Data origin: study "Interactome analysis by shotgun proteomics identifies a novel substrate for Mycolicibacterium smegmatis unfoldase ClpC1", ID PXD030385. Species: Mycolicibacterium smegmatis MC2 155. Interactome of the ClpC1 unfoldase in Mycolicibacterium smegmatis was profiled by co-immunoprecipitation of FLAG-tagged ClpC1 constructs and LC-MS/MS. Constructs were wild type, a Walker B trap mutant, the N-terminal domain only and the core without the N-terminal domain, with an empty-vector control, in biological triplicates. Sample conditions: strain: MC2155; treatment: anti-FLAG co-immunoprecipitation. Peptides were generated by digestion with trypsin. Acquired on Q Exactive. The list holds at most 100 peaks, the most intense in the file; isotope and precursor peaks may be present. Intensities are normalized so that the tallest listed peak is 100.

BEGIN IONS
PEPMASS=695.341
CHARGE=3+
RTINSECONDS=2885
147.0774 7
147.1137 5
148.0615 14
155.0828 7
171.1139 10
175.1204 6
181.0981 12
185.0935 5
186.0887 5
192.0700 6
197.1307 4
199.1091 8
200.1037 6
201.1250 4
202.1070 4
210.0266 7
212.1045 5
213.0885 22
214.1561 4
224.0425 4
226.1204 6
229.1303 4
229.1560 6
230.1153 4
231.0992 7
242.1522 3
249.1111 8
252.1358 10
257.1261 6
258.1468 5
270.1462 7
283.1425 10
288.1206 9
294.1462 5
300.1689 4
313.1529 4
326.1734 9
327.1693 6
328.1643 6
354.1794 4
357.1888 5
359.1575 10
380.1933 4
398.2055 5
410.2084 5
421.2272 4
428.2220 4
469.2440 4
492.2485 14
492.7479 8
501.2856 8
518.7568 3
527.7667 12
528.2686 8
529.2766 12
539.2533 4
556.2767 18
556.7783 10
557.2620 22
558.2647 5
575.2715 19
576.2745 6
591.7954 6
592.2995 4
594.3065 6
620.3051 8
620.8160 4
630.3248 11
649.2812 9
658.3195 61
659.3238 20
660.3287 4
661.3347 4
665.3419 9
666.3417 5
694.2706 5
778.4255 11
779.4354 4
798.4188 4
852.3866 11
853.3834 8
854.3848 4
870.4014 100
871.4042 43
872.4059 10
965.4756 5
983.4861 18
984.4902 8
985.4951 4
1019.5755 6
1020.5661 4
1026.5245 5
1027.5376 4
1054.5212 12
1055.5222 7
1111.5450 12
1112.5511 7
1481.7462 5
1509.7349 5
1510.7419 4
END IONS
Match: RAETAEPDLAGAGAAGAPTAGTE [0.99]
Molecular formula: C85H138N26O35
Monoisotopic mass: 2082.9818 Da
Intensity explained: 77%
Backbone bonds with an ion: 12 of 22
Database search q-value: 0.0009
Organism: Mycolicibacterium smegmatis
Measured neutral mass: 2083.001 Da
Order taken from the database: R1-E3, T4-A5, P7-D8, A14-A17, P18-G21
Fragment annotation: 148.06 y1 | 249.11 y2 | 575.27 y6 | 357.19 b3 | 529.28 b5 | 658.32 b6 | 870.40 b8 | 983.49 b9 | 492.25 b9(2+) | 1054.52 b10 | 527.77 b10(2+) | 1111.55 b11 | 556.28 b11(2+) | 591.80 b12(2+) | 620.31 b13(2+) | 1509.73 b17 | 231.10 y2-H2O | 288.12 y3-H2O | 359.16 y4-H2O | 557.26 y6-H2O | 852.39 b8-H2O | 965.48 b9-H2O | 518.76 b10-H2O(2+) | 630.32 a6 | 1026.52 a10 | 1481.75 a17 | 171.11 PT-CO internal | 181.10 PT-H2O internal | 185.09 PD-CO internal | 186.09 GAG internal | 199.11 PT internal | 200.10 AGA internal | 212.10 TAG-H2O internal | 213.09 PD internal | 226.12 GAP internal | 230.12 TAG internal | 242.15 LAG internal | 252.14 APT-H2O internal | 257.13 AGAG internal | 270.15 APT internal | 326.17 PDL internal | 327.17 GAPT internal | 492.75 b9(2+) 13C | 528.27 b10(2+) 13C | 556.78 b11(2+) 13C | 558.26 y6-H2O 13C | 576.27 y6 13C | 592.30 b12(2+) 13C | 659.32 b6 13C | 660.33 b6 13C2 | 661.33 b6 13C3 | 853.38 b8-H2O 13C | 854.38 b8-H2O 13C2 | 871.40 b8 13C | 872.41 b8 13C2 | 984.49 b9 13C | 985.50 b9 13C2 | 1055.52 b10 13C | 1112.55 b11 13C | 1510.74 b17 13C